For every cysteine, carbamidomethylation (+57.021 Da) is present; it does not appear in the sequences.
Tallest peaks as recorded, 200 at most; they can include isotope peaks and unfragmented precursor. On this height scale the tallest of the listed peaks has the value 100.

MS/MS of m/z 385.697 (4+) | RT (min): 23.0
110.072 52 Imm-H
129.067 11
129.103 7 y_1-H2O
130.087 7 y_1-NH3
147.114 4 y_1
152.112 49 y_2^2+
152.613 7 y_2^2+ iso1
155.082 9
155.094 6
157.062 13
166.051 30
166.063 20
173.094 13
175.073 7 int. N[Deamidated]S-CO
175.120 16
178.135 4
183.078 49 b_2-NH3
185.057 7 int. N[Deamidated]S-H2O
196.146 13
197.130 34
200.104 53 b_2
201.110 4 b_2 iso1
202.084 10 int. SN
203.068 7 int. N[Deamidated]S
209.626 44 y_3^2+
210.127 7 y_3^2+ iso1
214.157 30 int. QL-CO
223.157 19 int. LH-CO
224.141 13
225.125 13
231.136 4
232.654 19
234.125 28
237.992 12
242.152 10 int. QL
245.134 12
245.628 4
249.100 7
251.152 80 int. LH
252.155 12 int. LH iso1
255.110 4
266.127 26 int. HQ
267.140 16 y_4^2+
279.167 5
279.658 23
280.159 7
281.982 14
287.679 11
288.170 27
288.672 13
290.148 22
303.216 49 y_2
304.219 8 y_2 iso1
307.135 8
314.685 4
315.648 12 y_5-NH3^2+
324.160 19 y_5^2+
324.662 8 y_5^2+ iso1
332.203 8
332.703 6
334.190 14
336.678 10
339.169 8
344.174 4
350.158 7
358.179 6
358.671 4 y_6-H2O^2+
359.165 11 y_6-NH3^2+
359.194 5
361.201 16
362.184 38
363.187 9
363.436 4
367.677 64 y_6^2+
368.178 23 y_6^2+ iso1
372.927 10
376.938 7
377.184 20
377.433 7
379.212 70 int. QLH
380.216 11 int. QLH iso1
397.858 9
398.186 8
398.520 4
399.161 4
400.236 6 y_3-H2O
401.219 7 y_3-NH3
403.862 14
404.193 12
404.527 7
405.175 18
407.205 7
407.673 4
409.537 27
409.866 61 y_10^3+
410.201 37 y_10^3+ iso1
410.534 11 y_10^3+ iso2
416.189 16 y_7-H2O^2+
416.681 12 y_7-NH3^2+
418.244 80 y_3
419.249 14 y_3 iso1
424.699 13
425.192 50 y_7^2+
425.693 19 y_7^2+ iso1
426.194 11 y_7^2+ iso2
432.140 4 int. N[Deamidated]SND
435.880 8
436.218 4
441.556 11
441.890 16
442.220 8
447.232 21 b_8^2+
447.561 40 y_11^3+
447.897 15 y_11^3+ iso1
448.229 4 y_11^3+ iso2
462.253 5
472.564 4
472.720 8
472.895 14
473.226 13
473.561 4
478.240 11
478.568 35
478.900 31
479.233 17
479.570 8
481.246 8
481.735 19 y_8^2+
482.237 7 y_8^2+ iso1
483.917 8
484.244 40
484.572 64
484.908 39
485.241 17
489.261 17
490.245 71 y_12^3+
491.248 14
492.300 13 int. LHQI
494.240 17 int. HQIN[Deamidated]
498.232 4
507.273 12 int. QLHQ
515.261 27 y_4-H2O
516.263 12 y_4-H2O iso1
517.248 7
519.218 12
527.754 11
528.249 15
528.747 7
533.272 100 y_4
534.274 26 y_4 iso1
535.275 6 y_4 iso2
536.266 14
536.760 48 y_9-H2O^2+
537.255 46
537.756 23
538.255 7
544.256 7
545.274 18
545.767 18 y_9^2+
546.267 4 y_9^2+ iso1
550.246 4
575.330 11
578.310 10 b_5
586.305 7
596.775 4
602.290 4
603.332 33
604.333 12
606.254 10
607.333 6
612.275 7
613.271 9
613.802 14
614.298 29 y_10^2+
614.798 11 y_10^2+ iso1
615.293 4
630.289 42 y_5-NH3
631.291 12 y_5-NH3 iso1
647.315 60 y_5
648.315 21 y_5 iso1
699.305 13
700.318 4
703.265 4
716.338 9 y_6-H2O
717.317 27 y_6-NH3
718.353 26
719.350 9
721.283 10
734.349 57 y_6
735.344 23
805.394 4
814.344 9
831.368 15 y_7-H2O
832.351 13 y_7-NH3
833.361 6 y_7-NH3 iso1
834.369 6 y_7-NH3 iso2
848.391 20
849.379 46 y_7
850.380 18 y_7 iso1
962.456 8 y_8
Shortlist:
1. AQLHQIN[Deamidated]SNDDRK: 0.99
Formula: C62H102N22O24; Monoisotopic mass: 1538.7437 Da; Bonds covered: 12 of 12; Organism: Homo sapiens; Residues whose order the peaks leave open: none

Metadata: This sample is of Homo sapiens origin. Proteins were subjected to digestion with trypsin. Method used for fragmentation: HCD.